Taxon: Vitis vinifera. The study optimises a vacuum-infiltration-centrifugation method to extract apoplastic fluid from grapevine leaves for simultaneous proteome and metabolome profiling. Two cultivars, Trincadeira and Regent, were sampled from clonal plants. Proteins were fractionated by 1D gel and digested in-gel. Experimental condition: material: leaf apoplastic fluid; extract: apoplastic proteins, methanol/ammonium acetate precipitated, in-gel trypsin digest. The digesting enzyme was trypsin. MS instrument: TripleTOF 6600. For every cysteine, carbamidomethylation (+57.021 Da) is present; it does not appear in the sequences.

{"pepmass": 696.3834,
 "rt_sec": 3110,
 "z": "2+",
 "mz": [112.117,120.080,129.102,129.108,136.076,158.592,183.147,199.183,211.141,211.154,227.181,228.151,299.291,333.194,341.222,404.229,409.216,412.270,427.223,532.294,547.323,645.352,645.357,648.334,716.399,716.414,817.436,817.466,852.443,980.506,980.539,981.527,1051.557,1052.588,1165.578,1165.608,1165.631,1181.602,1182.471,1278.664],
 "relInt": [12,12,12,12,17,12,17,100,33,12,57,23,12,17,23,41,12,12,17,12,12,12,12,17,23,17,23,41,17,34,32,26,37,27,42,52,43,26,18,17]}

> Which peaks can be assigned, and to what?
y(1)-H2O = 129.10; Y immonium = 136.08; a(2) = 199.18; b(2) = 227.18; y(2) = 333.19; b(3) = 341.22; y(3) = 404.23; b(4) = 412.27; y(4) = 532.29; y(5) = 645.36; y(6) = 716.41; y(7) = 817.47; y(8) = 980.51; y(9) = 1051.56; y(10) = 1165.61; y(11) = 1278.66

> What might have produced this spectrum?
ILNAYTALQAWK
Est. probability: 90%